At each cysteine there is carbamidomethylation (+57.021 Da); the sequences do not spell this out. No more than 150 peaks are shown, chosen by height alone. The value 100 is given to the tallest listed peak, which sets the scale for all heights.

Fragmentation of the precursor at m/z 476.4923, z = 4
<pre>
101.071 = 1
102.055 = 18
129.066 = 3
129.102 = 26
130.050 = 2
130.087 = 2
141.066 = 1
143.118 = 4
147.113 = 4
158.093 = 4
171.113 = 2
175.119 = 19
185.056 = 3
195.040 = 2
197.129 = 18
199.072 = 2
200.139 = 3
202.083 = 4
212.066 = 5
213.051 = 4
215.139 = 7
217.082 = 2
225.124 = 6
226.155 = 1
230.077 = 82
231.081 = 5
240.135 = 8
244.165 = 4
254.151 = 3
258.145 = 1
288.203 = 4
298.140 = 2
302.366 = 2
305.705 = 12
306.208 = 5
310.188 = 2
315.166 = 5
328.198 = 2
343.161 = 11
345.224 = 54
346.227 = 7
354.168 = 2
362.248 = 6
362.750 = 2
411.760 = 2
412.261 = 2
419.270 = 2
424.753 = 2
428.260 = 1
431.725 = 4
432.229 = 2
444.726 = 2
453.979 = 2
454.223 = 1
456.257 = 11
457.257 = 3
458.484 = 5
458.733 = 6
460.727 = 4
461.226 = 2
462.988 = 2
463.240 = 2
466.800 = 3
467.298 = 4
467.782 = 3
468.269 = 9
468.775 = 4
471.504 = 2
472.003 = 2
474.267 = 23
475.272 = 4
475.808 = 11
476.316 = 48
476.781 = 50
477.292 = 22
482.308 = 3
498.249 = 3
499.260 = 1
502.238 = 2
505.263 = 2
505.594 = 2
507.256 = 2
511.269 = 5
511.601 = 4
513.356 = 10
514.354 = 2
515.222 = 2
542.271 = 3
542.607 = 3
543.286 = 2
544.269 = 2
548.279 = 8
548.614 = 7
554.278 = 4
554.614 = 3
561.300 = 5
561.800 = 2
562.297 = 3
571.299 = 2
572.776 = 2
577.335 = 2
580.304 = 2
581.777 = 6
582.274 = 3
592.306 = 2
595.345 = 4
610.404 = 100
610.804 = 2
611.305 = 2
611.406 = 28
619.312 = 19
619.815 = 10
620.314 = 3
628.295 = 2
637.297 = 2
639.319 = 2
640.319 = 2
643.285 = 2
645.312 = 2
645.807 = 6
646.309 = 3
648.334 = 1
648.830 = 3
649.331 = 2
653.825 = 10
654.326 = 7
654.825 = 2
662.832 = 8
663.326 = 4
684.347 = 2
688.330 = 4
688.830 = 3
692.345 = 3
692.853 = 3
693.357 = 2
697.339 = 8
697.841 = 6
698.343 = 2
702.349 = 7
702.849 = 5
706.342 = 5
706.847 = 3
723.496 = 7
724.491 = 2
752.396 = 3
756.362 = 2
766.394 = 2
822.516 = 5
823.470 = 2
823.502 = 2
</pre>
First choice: ELEKLQNREDSSEGIR
Probability: 0.99
Modified residues: none
Intensity explained: 29%
Organism: Homo sapiens
Explained peaks:
mz,ion
345.224,y3
474.267,y4
175.119,y1
619.312,b10-18(2+)
102.055,a1
456.257,y4-18
619.815,b10-18(2+) 13C
662.832,b11-18(2+)
346.227,y3 13C
702.349,y12(2+)
215.139,a2
581.777,y10(2+)
225.124,b2-18
645.807,y11(2+)
561.300,y5
702.849,y12(2+) 13C
706.342,b12-18(2+)
511.269,y13(3+)
288.203,y2
475.272,y4 13C
554.278,y14(3+)
158.093,y1-17
595.345,b5-18
511.601,y13(3+) 13C
663.326,b11-17(2+)
582.274,y10(2+) 13C
620.314,b10-18(2+) 13C2
646.309,y11(2+) 13C
706.847,b12-18(2+) 13C
554.614,y14(3+) 13C
457.257,y4-18 13C
515.222,NRED internal
766.394,y13(2+)
543.286,y5-18
328.198,y3-17
572.776,y10-18(2+)
637.297,y11-17(2+)
354.168,b3-18
544.269,y5-17
101.071,immonium Q
648.334,y6

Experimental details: In terms of species, the sample is from Homo sapiens. Conditions of this sample: material: cultured breast cancer cells. Digestion was done with trypsin. Fragmentation = HCD.